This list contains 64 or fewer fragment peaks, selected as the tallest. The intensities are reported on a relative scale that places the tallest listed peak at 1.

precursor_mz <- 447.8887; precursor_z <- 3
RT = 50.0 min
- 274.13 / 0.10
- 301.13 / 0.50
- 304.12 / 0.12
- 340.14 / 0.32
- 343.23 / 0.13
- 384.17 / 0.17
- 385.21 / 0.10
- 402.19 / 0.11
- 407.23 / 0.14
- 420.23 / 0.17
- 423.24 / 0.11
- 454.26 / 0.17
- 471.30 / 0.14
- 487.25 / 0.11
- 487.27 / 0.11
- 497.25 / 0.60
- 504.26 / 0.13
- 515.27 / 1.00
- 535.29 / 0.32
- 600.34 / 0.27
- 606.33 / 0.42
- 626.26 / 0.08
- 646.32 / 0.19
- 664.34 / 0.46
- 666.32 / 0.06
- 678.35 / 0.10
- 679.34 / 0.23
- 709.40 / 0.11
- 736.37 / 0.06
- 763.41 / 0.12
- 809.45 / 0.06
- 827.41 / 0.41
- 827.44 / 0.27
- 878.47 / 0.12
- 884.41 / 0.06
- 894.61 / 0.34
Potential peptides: {"HYTIYEQM(+15.99)LK": 0.99}
PTMs: oxidation on M8; Calculated mass: 1340.6435 Da; Intensity explained: 53%; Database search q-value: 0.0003; Species: Xenopus laevis; Stretches of unproven order: H1-Y2, T3-I4, M8-K10
Peak labels:
- 274.13 / 0.10 unknown
- 301.13 / 0.50 b2
- 304.12 / 0.12 unknown
- 340.14 / 0.32 unknown
- 343.23 / 0.13 unknown
- 384.17 / 0.17 b3-H2O
- 385.21 / 0.10 unknown
- 402.19 / 0.11 unknown
- 407.23 / 0.14 y3
- 420.23 / 0.17 unknown
- 423.24 / 0.11 unknown
- 454.26 / 0.17 unknown
- 471.30 / 0.14 unknown
- 487.25 / 0.11 unknown
- 487.27 / 0.11 a4
- 497.25 / 0.60 b4-H2O
- 504.26 / 0.13 unknown
- 515.27 / 1.00 b4
- 535.29 / 0.32 y4
- 600.34 / 0.27 y5-CH4SO
- 606.33 / 0.42 unknown
- 626.26 / 0.08 unknown
- 646.32 / 0.19 y5-H2O
- 664.34 / 0.46 y5
- 666.32 / 0.06 unknown
- 678.35 / 0.10 unknown
- 679.34 / 0.23 unknown
- 709.40 / 0.11 unknown
- 736.37 / 0.06 unknown
- 763.41 / 0.12 unknown
- 809.45 / 0.06 unknown
- 827.41 / 0.41 y6
- 827.44 / 0.27 unknown
- 878.47 / 0.12 unknown
- 884.41 / 0.06 unknown
- 894.61 / 0.34 unknown

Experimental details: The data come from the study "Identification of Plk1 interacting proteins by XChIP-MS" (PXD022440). Organism(s): Xenopus laevis. The study asks which chromatin-bound and nuclear proteins interact with Polo-like kinase 1 during unperturbed DNA replication in Xenopus egg extracts. Sperm nuclei replicated in extract for 15 or 60 minutes were cross-linked, their chromatin was sheared, and it was immunoprecipitated with anti-Plk1 or pre-immune control serum before shotgun proteomics. Conditions of this sample: material: chromatin immunoprecipitate from sperm nuclei replicated in egg extract; extract: formaldehyde cross-linked chromatin immunoprecipitation, in-gel tryptic digest. The protease used was trypsin. The measurements were made on TripleTOF 4600.